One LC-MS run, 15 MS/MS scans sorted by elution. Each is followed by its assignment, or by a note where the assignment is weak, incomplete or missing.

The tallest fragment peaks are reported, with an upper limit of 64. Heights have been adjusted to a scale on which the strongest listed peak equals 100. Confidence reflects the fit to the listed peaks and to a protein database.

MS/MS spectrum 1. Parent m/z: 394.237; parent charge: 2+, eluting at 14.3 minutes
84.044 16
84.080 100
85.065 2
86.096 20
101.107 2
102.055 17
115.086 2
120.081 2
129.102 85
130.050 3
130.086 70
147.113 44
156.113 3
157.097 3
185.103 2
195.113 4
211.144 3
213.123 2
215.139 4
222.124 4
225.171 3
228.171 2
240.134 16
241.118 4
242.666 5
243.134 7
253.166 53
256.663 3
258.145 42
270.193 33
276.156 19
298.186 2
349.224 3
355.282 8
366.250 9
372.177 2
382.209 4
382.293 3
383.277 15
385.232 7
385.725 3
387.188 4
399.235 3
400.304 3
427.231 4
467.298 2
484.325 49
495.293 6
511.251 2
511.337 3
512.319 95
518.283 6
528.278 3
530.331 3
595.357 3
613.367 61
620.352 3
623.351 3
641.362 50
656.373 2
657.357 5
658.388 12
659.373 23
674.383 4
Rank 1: LSGEILR - very weak
Annotated peaks: E-H2O immonium 84.04, L/I immonium 86.10, E immonium 102.06, b3-H2O 240.13, y4-H2O++ 256.66, b3 258.15, y2-H2O 270.19, y3-H2O 383.28, precursor-H2O++ 385.23, precursor-NH3++ 385.73, b4 387.19, y4-H2O 512.32, y4 530.33, y6-H2O 656.37, y6-NH3 657.36, y6 674.38

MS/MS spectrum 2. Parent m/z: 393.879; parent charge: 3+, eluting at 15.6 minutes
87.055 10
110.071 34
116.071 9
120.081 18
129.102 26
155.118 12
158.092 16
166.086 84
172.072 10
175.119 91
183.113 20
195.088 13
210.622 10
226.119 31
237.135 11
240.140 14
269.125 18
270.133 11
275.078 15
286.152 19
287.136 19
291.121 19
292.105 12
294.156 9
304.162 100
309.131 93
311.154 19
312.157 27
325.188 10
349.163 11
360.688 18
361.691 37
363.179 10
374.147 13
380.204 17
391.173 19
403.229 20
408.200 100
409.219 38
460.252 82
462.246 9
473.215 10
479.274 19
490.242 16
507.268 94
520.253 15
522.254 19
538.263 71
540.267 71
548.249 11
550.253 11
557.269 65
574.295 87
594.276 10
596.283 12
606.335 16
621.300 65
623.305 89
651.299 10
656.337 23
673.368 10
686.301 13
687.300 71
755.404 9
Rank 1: NGHVVVNGVER - very strong
Matched intensity: 52%
Annotated peaks: a1 87.06, H immonium 110.07, y1-NH3 158.09, b2 172.07, y1 175.12, int(GH) 195.09, int(HV) 237.14, y2-H2O 286.15, y2-NH3 287.14, b3-H2O 291.12, b3-NH3 292.11, int(GHV) 294.16, y2 304.16, b3 309.13, a4 380.20, b4-NH3 391.17, y3 403.23, b4 408.20, y4 460.25, a5 479.27, b5-NH3 490.24, b5 507.27, y5-NH3 557.27, y5 574.30, b6 606.34, y6-NH3 656.34, y6 673.37, y7-NH3 755.40

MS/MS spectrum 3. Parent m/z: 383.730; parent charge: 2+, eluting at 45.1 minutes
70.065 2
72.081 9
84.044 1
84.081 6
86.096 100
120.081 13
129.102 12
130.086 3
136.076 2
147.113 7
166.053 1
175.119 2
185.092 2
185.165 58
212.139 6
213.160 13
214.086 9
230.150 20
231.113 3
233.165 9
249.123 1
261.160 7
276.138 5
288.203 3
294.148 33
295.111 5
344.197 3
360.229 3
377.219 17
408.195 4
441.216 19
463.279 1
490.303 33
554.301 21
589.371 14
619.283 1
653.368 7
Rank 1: unknown

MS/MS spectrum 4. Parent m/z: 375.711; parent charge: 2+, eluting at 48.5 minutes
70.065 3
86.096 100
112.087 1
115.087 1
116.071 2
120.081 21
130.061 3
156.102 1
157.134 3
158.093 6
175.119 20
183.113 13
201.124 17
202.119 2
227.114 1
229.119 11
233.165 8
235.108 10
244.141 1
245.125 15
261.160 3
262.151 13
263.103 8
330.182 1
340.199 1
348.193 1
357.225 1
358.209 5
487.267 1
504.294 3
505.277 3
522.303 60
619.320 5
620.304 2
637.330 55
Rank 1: unknown

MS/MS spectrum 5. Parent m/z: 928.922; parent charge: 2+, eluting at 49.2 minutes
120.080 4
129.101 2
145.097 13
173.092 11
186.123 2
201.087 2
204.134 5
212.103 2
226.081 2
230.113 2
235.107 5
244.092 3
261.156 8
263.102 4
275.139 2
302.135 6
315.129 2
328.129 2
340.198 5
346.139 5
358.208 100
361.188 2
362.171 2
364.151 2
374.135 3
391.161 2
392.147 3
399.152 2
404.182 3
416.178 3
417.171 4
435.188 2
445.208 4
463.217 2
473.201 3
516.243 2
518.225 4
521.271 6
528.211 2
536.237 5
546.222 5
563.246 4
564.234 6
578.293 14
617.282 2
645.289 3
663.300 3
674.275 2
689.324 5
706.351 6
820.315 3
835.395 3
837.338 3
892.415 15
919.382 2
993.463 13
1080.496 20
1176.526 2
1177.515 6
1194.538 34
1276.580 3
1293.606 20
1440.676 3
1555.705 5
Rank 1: no reliable match
Seems to contain ions of: TAENFVNSTGEQGYPGGK (2+), giving b2 173.09, y2 204.13, y3 261.16, b3 302.14, y4 358.21, b4 416.18, y5 521.27, b5 563.25, y6 578.29, y7 706.35, y8 835.40, y9 892.42, y10 993.46, y11 1080.50, y12 1194.54, y13 1293.61, y14 1440.68

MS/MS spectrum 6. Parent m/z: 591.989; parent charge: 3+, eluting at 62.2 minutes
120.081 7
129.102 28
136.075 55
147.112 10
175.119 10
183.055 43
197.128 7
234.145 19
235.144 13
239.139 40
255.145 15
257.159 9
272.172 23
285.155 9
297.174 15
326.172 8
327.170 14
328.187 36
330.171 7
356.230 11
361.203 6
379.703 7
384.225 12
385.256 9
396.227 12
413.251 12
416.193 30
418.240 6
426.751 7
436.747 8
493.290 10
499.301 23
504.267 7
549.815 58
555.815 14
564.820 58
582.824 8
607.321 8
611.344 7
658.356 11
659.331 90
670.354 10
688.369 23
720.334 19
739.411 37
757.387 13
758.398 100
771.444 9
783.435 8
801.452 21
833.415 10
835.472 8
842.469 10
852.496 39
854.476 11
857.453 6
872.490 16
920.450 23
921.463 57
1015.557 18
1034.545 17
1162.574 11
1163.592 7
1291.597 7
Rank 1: not identified

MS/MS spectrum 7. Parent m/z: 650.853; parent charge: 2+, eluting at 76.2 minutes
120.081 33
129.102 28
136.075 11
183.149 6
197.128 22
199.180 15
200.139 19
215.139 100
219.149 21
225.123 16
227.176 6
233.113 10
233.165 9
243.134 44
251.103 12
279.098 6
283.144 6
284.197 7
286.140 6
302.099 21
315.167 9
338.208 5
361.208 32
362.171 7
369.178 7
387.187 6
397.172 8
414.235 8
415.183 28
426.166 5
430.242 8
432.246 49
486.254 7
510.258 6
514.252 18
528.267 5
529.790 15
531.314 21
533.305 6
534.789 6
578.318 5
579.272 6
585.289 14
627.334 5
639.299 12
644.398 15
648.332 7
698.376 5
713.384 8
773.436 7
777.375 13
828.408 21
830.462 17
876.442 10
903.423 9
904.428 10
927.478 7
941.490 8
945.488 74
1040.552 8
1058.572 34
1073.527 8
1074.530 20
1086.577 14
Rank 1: no confident match

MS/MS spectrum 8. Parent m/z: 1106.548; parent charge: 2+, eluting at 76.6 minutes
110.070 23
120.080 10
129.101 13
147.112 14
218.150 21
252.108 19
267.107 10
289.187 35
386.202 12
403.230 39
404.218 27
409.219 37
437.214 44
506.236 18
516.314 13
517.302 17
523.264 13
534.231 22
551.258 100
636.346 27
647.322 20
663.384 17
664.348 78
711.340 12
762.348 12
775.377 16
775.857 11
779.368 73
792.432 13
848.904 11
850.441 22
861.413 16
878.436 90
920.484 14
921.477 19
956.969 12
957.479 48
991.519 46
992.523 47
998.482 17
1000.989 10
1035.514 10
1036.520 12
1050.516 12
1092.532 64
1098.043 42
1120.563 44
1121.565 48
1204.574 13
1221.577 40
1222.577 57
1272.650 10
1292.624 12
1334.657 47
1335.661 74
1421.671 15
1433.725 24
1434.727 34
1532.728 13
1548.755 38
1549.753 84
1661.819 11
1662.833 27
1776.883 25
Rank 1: unknown

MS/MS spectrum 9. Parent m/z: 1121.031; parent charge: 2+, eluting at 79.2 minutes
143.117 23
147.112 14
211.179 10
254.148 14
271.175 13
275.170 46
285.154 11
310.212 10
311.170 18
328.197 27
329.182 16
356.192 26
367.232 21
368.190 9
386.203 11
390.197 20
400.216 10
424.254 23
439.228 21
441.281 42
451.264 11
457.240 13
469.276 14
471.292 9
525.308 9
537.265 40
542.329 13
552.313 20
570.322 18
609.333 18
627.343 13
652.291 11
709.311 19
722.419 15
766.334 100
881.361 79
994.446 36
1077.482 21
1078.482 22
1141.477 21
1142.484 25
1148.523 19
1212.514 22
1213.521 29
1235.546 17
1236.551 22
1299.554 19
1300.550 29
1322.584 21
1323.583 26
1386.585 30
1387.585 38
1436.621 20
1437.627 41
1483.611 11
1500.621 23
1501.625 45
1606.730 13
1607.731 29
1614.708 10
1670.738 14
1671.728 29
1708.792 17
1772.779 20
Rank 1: unknown
Seems to contain ions of: GLAGGLTGLNSSAM[+15.9949]IDGGDFDGAK (2+), giving y1 147.11, y3 275.17, b5 356.19, y4 390.20, b6 469.28, y5 537.27, b7 570.32, b8 627.34, y6 652.29, y7 709.31, y8 766.33, y9 881.36, y10 994.45, y11 1141.48, y12 1212.51, y13 1299.55, y14 1386.59, y15 1500.62, y17 1670.74

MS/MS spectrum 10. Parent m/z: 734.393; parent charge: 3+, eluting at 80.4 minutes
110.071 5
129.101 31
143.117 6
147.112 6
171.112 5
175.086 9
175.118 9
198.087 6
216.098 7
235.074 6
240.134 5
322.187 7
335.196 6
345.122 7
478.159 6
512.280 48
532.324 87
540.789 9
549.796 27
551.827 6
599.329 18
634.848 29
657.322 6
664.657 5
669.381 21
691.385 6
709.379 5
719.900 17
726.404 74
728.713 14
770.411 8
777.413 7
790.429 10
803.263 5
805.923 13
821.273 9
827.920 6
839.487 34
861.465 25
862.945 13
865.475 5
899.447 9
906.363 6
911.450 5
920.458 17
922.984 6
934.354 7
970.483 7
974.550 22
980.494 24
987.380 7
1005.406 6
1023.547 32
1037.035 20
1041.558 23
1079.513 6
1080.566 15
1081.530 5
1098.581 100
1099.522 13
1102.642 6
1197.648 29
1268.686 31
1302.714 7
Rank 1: KLDDANLEAEKLANELTSVK - very strong
Matched intensity: 23%
From protein: MAR-binding filament-like protein 1-1 (KIW84_074473, A0A9D4ZZZ5)
Protein positions: 591-610
Annotated peaks: y1-H2O 129.10, y1 147.11, y10++ 551.83, b6 657.32, precursor-NH3+++ 728.71, b7 770.41, y7 790.43, b15++ 827.92, y8 861.47, y16++ 865.48, b8 899.45, y17++ 922.98, b9 970.48, y9 974.55, y18++ 980.49, y19++ 1037.04, b10-H2O 1081.53, b10 1099.52, y10 1102.64, y12 1302.71

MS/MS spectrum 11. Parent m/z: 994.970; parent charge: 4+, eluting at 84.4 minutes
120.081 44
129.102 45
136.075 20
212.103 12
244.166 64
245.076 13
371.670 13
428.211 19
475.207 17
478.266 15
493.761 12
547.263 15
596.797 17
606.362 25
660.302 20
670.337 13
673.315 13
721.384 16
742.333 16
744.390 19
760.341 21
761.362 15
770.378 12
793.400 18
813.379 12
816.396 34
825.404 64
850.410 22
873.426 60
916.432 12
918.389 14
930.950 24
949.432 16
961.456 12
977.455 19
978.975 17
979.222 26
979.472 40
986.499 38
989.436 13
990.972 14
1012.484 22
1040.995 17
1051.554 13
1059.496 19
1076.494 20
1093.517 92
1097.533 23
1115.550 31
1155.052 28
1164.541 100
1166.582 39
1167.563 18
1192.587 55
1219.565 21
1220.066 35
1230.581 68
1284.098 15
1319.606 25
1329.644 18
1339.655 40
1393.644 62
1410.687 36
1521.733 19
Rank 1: none found

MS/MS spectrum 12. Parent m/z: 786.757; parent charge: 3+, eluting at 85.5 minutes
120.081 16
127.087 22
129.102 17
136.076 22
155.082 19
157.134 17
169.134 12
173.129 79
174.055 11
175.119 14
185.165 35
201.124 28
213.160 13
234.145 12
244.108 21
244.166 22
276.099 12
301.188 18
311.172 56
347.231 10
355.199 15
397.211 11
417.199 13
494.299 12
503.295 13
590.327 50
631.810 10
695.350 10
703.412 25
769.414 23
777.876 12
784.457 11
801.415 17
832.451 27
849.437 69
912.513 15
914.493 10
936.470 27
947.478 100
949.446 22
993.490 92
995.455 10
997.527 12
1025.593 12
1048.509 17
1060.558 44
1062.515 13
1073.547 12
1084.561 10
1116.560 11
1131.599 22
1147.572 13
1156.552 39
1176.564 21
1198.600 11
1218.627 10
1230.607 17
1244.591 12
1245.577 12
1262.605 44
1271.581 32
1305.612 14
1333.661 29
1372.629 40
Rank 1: unknown

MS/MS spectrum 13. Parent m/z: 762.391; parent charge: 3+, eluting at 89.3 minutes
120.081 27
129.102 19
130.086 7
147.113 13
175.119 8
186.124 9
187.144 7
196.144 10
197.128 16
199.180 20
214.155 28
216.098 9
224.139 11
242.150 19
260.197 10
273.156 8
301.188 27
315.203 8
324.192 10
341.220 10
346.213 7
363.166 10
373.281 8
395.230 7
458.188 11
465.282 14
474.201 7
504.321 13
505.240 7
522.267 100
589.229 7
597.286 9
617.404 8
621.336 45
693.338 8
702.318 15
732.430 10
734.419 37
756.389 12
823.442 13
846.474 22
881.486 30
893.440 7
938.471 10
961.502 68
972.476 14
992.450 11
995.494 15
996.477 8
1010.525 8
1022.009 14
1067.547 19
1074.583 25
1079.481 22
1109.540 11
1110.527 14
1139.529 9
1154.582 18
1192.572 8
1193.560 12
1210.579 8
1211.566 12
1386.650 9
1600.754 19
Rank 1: no reliable match
Seems to contain ions of: QLVASGKPDSFSGEFLVPSYR (3+), giving y1 175.12, b2 242.15, b3 341.22, y4 522.27, y5 621.34, y6 734.42, y7 881.49, y8 1010.53, y9 1067.55, y10 1154.58, y14 1600.75

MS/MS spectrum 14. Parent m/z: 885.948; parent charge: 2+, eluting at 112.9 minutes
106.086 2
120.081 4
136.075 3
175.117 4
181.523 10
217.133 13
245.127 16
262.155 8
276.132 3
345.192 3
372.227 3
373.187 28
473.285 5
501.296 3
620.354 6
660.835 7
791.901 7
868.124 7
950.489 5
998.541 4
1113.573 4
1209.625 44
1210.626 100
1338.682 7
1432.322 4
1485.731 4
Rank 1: none found

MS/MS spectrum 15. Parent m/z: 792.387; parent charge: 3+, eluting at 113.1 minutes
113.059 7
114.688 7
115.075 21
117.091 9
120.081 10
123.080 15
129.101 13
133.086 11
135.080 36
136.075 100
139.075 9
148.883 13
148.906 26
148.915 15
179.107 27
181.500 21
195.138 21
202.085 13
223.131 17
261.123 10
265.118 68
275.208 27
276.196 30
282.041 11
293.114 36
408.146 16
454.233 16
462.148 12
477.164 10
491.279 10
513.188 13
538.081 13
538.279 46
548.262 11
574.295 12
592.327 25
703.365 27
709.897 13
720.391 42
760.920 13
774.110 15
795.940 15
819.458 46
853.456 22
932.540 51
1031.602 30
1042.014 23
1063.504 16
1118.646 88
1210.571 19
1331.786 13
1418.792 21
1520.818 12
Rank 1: no confident match
Seems to contain ions of: YEDNFDATSNVSVLVQTTDKK (3+), giving y2 275.21, b2 293.11, y4 491.28, y5 592.33, y6 720.39, y7 819.46, y8 932.54, y10 1118.65, y13 1418.79

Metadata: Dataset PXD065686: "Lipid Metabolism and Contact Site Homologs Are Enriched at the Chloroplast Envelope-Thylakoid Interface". The sample material stems from Lathyrus oleraceus. Sample conditions: material: chloroplast membrane fraction; extract: sucrose gradient membrane fraction, in-gel tryptic digest. Peptides were generated by digestion with trypsin. The mass spectrometer was Orbitrap Eclipse.